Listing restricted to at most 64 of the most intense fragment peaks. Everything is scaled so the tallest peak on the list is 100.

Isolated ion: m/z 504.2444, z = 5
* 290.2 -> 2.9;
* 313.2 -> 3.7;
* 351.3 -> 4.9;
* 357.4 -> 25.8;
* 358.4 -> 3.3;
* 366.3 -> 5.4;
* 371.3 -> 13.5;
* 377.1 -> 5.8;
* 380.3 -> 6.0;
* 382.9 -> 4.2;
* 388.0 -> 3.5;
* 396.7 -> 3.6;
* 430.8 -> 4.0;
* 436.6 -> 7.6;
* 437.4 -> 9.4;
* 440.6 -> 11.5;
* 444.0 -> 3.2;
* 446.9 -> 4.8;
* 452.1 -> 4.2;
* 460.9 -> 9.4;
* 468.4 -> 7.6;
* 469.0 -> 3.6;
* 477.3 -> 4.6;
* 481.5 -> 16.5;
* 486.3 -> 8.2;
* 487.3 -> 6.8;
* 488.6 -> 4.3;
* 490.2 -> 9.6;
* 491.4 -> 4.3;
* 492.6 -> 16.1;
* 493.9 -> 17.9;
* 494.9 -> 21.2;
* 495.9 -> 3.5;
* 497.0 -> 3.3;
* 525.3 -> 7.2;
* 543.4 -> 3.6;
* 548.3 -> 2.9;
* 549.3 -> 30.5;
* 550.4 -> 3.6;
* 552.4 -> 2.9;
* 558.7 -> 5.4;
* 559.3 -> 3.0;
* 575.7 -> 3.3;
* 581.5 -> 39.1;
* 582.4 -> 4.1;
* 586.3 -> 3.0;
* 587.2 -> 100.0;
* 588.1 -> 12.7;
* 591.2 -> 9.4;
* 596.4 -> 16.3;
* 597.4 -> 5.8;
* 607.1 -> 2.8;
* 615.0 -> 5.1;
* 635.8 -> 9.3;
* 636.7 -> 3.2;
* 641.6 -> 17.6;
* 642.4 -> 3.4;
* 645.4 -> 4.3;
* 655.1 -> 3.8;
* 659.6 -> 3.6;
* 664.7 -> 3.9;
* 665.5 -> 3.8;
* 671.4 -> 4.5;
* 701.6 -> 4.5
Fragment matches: 587.2: y14 3+ | 641.6: y15 3+ +Y | 313.2: b3 +KLA | 525.3: b5 +PD | 596.4: b6 +A | 437.4: b8 2+ +YN | 549.3: y13 3+ or b10-H2O 2+ | 597.4: b6 isotope
Top hit: KLAPDAYNNQIEYEHRAPECR
Conf.: 98%
Modifications: none
Calculated mass: 2516.1867 Da
Precursor mass error: -0.4 ppm
Explained intensity: 32%
Protein: Methylcytosine dioxygenase TET2 (TET2, Q6N021)
Taxon: Homo sapiens
Order taken from the database: K1-A3, P4-D5, N9-R21

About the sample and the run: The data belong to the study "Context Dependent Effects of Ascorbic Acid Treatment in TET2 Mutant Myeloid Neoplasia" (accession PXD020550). Sampled organism(s): Homo sapiens. Protease used: trypsin. Spectra were acquired by CID fragmentation; the instrument was LTQ Orbitrap Elite. Fragment masses are of low resolution, good to about 0.5 m/z.